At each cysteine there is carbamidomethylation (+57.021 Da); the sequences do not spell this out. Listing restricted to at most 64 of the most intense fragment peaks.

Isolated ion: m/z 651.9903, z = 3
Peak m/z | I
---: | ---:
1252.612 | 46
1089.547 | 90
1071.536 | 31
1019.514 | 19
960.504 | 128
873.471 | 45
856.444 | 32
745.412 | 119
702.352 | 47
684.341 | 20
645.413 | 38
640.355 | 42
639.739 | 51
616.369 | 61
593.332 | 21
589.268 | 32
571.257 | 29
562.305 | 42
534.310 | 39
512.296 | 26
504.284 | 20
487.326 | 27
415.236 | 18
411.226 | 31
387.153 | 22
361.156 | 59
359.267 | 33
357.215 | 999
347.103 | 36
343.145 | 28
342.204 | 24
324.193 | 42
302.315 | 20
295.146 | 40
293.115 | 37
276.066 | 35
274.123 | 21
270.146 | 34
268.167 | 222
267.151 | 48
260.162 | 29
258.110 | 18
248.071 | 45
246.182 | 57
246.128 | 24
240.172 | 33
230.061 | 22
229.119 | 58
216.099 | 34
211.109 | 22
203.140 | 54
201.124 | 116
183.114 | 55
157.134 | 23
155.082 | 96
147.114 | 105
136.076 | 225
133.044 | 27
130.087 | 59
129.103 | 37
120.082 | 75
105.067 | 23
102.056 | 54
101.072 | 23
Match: EVLSCLYESQEEQLVK - 99%
PTMs: only the fixed ones | Precursor mass error: +4.6 ppm | Bonds covered: 13 of 15 | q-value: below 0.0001 | Residues whose order the peaks leave open: E1-V2, S4-C5
Labelled peaks: 136.076 immonium Y, 960.504 y8, 745.412 y6, 201.124 a2, 147.114 y1, 1089.547 y9, 616.369 y5, 130.087 y1-NH3, 361.156 LSC internal, 229.119 b2, 246.182 y2, 102.056 a1, 702.352 b6, 1252.612 y10, 873.471 y7, 324.193 b3-H2O, 129.103 y1-H2O, 359.267 y3, 589.268 b5, 856.444 y7-NH3, 411.226 b4-H2O, 1071.536 y9-H2O, 571.257 b5-H2O, 343.145 LSC-H2O internal, 487.326 y4, 133.044 immonium C(cam), 342.204 b3, 101.072 immonium Q, 211.109 b2-H2O, 387.153 QEE internal, 684.341 b6-H2O

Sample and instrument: Sampled organism(s): Bos taurus. Conditions of this sample: material: in vitro matured oocytes (pool of 200). Protease used: trypsin. Acquired on Q Exactive.